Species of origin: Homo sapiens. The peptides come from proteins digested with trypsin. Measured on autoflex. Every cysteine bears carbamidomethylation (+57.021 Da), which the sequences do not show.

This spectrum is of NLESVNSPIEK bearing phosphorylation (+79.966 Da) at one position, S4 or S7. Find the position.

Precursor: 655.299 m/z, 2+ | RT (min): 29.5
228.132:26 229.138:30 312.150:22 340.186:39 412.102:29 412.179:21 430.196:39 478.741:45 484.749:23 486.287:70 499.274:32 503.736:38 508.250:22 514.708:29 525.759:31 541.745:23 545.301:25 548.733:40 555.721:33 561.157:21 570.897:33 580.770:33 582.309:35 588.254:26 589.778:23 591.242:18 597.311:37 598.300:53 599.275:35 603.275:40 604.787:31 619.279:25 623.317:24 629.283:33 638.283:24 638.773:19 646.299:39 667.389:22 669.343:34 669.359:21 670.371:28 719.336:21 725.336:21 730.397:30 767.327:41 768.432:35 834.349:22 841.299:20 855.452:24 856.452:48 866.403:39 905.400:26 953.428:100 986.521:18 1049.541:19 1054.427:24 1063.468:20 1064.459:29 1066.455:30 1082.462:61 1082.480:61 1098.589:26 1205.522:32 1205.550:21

S7, not S4, is consistent with y(6) at 767.327 and y(7) at 866.403. The position is S7, as in NLESVNS[Phospho]PIEK.

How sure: confident
Ions assigned: {"y(4)": 486.287, "y(6)": 767.327, "y(7)": 866.403, "y(8)": 953.428, "y(9)": 1082.480, "y(9)^2": 541.745, "b(2)": 228.132, "y(6)-H3PO4": 669.359, "y(7)-H3PO4": 768.432, "y(8)-H3PO4": 855.452, "y(9)-H2O": 1064.459, "y(10)-NH3^2": 589.778, "p-H2O^2": 646.299, "internal-PIE": 340.186}